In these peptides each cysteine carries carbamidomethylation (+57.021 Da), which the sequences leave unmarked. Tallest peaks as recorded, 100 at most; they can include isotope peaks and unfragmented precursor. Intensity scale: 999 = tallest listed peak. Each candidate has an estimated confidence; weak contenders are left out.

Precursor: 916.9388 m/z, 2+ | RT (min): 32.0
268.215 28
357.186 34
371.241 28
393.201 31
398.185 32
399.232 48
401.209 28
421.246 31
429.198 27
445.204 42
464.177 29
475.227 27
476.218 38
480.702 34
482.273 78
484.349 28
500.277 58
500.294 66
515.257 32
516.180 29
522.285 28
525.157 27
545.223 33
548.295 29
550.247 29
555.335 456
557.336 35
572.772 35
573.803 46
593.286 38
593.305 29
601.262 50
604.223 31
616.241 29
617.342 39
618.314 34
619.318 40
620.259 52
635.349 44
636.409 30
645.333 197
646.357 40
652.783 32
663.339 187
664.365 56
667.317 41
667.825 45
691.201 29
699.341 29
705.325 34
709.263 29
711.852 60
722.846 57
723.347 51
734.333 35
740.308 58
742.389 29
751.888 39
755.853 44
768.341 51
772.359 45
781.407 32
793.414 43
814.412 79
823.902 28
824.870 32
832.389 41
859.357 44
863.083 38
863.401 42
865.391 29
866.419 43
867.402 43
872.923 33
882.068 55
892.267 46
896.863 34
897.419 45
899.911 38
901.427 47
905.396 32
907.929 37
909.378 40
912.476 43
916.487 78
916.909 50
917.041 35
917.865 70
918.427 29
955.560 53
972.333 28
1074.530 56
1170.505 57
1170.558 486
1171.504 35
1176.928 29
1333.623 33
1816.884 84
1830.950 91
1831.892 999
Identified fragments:
| m/z | ion |
|---|---|
| 555.335 | y5 |
| 814.412 | y8 |
| 901.427 | y9 |
| 1170.558 | y12 |
| 1333.623 | y13 |
| 667.317 | y13²⁺ |
| 867.402 | y17²⁺ |
| 500.277 | b5 |
| 663.339 | b6 |
| 482.273 | b5-H2O |
| 645.333 | b6-H2O |
| 742.389 | b7-H2O |
| 635.349 | a6 |
| 907.929 | precursor-H2O²⁺ |
| 401.209 | int. ASIE |
| 667.825 | y13²⁺ isotope |
Shortlist:
* VASIEYPN(+0.98)GSGSDPPSVR | weak

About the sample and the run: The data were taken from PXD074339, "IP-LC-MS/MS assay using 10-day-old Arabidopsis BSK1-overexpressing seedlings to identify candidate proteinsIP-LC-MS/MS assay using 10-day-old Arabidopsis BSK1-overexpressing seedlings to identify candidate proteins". The biological source of the sample is Arabidopsis thaliana. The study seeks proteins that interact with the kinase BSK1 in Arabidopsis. Sample details: material: seedlings; time: 10 days; extract: anti-GFP immunoprecipitation. Enzyme: trypsin. The peptide ions were fragmented by CID; the mass spectrometer was timsTOF Pro.